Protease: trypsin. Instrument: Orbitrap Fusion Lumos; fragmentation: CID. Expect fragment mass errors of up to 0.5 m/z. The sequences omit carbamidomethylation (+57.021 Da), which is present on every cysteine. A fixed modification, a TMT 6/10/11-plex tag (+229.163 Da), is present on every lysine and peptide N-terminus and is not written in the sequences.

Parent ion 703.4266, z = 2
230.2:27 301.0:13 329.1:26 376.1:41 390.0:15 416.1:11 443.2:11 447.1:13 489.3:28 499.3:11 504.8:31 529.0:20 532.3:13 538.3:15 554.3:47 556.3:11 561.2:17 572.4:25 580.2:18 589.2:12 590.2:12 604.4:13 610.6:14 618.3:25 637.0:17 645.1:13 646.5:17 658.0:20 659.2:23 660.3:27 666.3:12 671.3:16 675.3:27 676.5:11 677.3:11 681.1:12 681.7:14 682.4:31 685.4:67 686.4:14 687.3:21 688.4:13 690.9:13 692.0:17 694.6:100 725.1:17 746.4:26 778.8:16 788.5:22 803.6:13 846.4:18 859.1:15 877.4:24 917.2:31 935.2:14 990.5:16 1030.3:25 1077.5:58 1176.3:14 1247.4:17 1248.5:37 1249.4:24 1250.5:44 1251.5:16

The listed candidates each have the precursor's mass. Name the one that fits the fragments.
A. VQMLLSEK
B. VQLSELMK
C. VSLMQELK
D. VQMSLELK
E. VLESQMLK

Candidate C: VSLMQELK. Matched b and y ions stand at 4 for A, 4 for B, 14 for C, 9 for D and 7 for E.

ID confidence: 0.99
Annotation:
parent-H2O++ 694.6
y7+ 1077.5
y1+ 376.1
y2+ 489.3
b4+ 660.3
y4+ 746.4
b1+ 329.1
y3+ 618.3
y5+ 877.4
b5+ 788.5
y6+ 990.5
b2+ 416.1